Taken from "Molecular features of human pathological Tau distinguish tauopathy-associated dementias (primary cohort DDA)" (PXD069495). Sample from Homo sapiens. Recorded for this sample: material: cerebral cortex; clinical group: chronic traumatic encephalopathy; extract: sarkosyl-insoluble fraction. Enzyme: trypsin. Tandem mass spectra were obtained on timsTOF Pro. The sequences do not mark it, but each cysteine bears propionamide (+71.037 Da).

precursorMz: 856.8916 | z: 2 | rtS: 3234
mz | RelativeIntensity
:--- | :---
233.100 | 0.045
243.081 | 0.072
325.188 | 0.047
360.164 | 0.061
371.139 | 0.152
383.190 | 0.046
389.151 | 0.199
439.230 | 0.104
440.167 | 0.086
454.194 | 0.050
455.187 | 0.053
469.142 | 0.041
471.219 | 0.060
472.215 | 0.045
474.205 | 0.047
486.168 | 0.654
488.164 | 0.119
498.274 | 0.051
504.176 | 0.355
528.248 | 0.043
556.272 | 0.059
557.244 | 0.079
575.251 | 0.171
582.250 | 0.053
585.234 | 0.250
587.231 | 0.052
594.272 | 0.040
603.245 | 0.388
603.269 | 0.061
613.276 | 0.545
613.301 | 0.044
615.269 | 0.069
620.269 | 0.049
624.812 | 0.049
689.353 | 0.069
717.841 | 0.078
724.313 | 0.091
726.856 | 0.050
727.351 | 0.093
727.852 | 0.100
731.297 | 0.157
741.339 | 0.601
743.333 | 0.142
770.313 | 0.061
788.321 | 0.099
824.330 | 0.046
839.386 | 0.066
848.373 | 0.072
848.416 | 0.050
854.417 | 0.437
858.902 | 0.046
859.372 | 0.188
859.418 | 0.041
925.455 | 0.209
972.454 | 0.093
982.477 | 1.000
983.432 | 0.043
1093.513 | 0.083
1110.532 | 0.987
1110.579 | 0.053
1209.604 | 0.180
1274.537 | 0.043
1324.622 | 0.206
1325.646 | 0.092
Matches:
  EMQDVQGALQCYTR: firm
Chemical formula: C70H113N21O25S2
Calculated monoisotopic mass: 1711.7658 Da
Source protein: UDP-N-acetylglucosamine--peptide N-acetylglucosaminyltransferase 110 kDa subunit (OGT, O15294)
Taxon: Homo sapiens
Fragment ions: 233.10 -> a2, 243.08 -> b2-18, 371.14 -> b3-18, 389.15 -> b3, 439.23 -> y3, 471.22 -> int QDVQ, 474.21 -> int MQDV, 486.17 -> b4-18, 504.18 -> b4, 575.25 -> a5, 585.23 -> b5-18, 603.25 -> b5, 613.28 -> y4, 717.84 -> y12-18^2, 724.31 -> y5-17, 726.86 -> y12^2, 731.30 -> b6, 741.34 -> y5, 770.31 -> b7-18, 788.32 -> b7, 848.37 -> prec-17^2, 854.42 -> y6, 859.37 -> b8, 925.46 -> y7, 972.45 -> b9, 982.48 -> y8, 1093.51 -> y9-17, 1110.53 -> y9, 1209.60 -> y10, 1274.54 -> b11, 1324.62 -> y11